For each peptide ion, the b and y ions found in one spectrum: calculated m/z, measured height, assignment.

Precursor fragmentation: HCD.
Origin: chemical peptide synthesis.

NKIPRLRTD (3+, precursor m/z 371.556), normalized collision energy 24
243.145 | 3.0 "b2" / 356.229 | 3.0 "b3" /
379.219 | 44.0 "y6 2+" / 435.761 | 100.0 "y7 2+" /
499.809 | 75.0 "y8 2+" / 504.278 | 2.0 "y4"

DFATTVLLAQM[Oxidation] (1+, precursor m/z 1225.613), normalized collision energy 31
166.053 | 36.2 "y1" / 263.103 | 31.9 "b2" /
294.112 | 83.0 "y2" / 334.140 | 57.5 "b3" /
365.149 | 72.4 "y3" / 435.187 | 38.3 "b4" /
478.233 | 53.2 "y4" / 536.235 | 25.5 "b5" /
591.317 | 38.3 "y5" / 635.304 | 100.0 "b6" /
690.385 | 6.4 "y6" / 748.388 | 91.5 "b7" /
861.472 | 19.2 "b8" / 932.509 | 10.6 "b9"

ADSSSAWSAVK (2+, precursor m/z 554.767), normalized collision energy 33
147.113 | 36.0 "y1" / 187.071 | 100.0 "b2" /
246.181 | 20.0 "y2" / 274.103 | 23.0 "b3" /
295.668 | 1.0 "y5 2+" / 317.218 | 19.0 "y3" /
361.135 | 3.0 "b4" / 374.703 | 2.0 "y7 2+" /
404.250 | 48.0 "y4" / 418.219 | 2.0 "y8 2+" /
448.167 | 3.0 "b5" / 519.205 | 5.0 "b6" /
590.330 | 63.0 "y5" / 661.367 | 56.0 "y6" /
748.399 | 100.0 "y7" / 792.316 | 1.0 "b8" /
835.431 | 54.0 "y8" / 922.463 | 78.0 "y9" /
1037.490 | 14.0 "y10"

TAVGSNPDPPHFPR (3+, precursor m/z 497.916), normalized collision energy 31
173.092 | 44.0 "b2" / 175.119 | 3.0 "y1" /
272.172 | 9.0 "y2" / 278.653 | 7.0 "y4 2+" /
327.180 | 12.0 "y5 2+" / 375.706 | 90.0 "y6 2+" /
419.240 | 9.0 "y3" / 433.219 | 3.0 "y7 2+" /
481.746 | 30.0 "y8 2+" / 530.257 | 5.0 "b6" /
538.767 | 7.0 "y9 2+" / 556.299 | 5.0 "y4" /
582.283 | 3.0 "y10 2+" / 610.794 | 21.0 "y11 2+" /
653.352 | 12.0 "y5" / 660.328 | 12.0 "y12 2+" /
750.405 | 100.0 "y6" / 865.432 | 3.0 "y7" /
962.484 | 13.0 "y8"

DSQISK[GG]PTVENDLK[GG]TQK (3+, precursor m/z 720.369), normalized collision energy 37
147.113 | 30.0 "y1" / 203.066 | 45.0 "b2" /
275.171 | 19.0 "y2" / 331.125 | 81.0 "b3" /
376.219 | 98.0 "y3" / 444.209 | 25.0 "b4" /
531.241 | 8.0 "b5" / 618.357 | 100.0 "y4" /
693.865 | 27.0 "y11 2+" / 731.441 | 70.0 "y5" /
773.379 | 8.0 "b6" / 814.934 | 7.0 "y12 2+" /
846.468 | 42.0 "y6" / 870.432 | 6.0 "b7" /
960.511 | 53.0 "y7" / 1089.553 | 65.0 "y8" /
1188.622 | 26.0 "y9" / 1289.670 | 20.0 "y10" /
1386.722 | 96.0 "y11"

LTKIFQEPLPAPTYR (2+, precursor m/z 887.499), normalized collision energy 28
175.119 | 5.0 "y1" / 215.139 | 3.0 "b2" /
338.182 | 2.0 "y2" / 343.234 | 17.0 "b3" /
456.318 | 37.0 "b4" / 536.283 | 17.0 "y4" /
603.386 | 13.0 "b5" / 607.320 | 3.0 "y5" /
704.373 | 33.0 "y6" / 731.445 | 10.0 "b6" /
780.433 | 22.0 "y13 2+" / 817.457 | 4.0 "y7" /
830.956 | 6.0 "y14 2+" / 860.488 | 25.0 "b7" /
914.509 | 100.0 "y8" / 957.540 | 2.0 "b8" /
1043.552 | 30.0 "y9" / 1070.625 | 11.0 "b9" /
1171.611 | 27.0 "y10" / 1238.714 | 6.0 "b11" /
1318.679 | 57.0 "y11" / 1431.763 | 19.0 "y12" /
1559.858 | 1.0 "y13" / 1599.878 | 1.0 "b14"

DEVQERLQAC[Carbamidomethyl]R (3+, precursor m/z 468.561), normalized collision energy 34
175.119 | 20.4 "y1" / 245.077 | 41.9 "b2" /
335.150 | 2.1 "y2" / 344.145 | 1.1 "b3" /
402.219 | 15.1 "y6 2+" / 406.187 | 7.5 "y3" /
466.740 | 32.3 "y7 2+" / 530.769 | 91.4 "y8 2+" /
534.245 | 5.4 "y4" / 580.304 | 100.0 "y9 2+" /
644.825 | 3.2 "y10 2+" / 647.329 | 4.3 "y5"

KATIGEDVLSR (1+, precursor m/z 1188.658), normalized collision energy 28
175.119 | 12.0 "y1" / 262.151 | 6.0 "y2" /
375.235 | 7.0 "y3" / 474.303 | 100.0 "y4" /
589.330 | 25.0 "y5" / 600.335 | 4.0 "b6" /
715.362 | 7.0 "b7" / 814.430 | 13.0 "b8" /
888.479 | 4.0 "y8" / 927.515 | 11.0 "b9" /
989.526 | 9.0 "y9" / 1014.547 | 14.0 "b10"

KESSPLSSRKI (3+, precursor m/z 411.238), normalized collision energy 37
132.102 | 1.0 "y1" / 258.145 | 8.0 "b2" /
260.197 | 5.0 "y2" / 295.685 | 1.0 "y5 2+" /
345.177 | 5.0 "b3" / 400.753 | 6.0 "y7 2+" /
416.298 | 3.0 "y3" / 432.209 | 34.0 "b4" /
503.330 | 15.0 "y4" / 529.262 | 3.0 "b5" /
590.362 | 100.0 "y5" / 703.446 | 22.0 "y6" /
800.499 | 10.0 "y7"

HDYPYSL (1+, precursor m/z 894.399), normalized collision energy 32
219.134 | 5.6 "y2" / 253.093 | 100.0 "b2" /
382.197 | 4.2 "y3" / 416.156 | 94.4 "b3" /
479.250 | 40.3 "y4" / 513.209 | 6.9 "b4" /
642.313 | 29.2 "y5" / 676.273 | 11.1 "b5" /
763.305 | 6.9 "b6"

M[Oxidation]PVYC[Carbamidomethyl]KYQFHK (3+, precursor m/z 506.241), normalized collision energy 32
147.113 | 53.0 "y1" / 245.095 | 24.0 "b2" /
284.172 | 40.0 "y2" / 344.164 | 32.0 "b3" /
361.685 | 14.0 "y5 2+" / 425.732 | 11.0 "y6 2+" /
431.240 | 39.0 "y3" / 505.747 | 68.0 "y7 2+" /
507.227 | 4.0 "b4" / 559.299 | 35.0 "y4" /
587.279 | 100.0 "y8 2+" / 617.275 | 6.0 "b9 2+" /
636.813 | 62.0 "y9 2+" / 667.258 | 4.0 "b5" /
685.340 | 68.0 "y10 2+" / 722.362 | 93.0 "y5" /
850.457 | 30.0 "y6" / 1010.488 | 29.0 "y7" /
1173.551 | 30.0 "y8"